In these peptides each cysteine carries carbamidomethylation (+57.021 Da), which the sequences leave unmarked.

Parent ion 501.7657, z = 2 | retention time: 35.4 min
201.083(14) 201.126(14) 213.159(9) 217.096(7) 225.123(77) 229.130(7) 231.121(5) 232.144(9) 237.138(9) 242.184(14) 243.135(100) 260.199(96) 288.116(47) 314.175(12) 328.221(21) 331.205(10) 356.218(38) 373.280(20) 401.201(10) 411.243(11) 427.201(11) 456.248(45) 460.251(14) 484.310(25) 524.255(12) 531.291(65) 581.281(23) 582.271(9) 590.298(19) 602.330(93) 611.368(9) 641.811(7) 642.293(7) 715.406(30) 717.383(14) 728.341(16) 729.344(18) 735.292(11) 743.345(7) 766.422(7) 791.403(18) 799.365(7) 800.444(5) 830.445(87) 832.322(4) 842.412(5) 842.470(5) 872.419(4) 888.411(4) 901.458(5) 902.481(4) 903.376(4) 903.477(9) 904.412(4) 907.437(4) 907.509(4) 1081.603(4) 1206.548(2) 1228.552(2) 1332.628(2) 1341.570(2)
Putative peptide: TADLAAEVGR
Match confidence: almost certain, 99%
Molecular formula: C41H71N13O16 | Theoretical neutral mass: 1001.5142 Da | Measured neutral mass: 1001.517 Da | Order taken from the database: G9-R10
Ions assigned: y2 = 232.144 | b3 = 288.116 | y3 = 331.205 | b4 = 401.201 | y4 = 460.251 | y5 = 531.291 | y6 = 602.330 | y7 = 715.406 | y8 = 830.445 | y9 = 901.458

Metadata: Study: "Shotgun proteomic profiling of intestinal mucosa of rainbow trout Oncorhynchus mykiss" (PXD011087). The biological material was derived from Oncorhynchus mykiss. Sample details: material: posterior intestinal mucosa; treatment: mock exposure (sterile tryptic soya broth); time: 3 days post exposure; extract: FASP tryptic digest. Digestion was done with trypsin. Instrument for these spectra: TripleTOF 5600.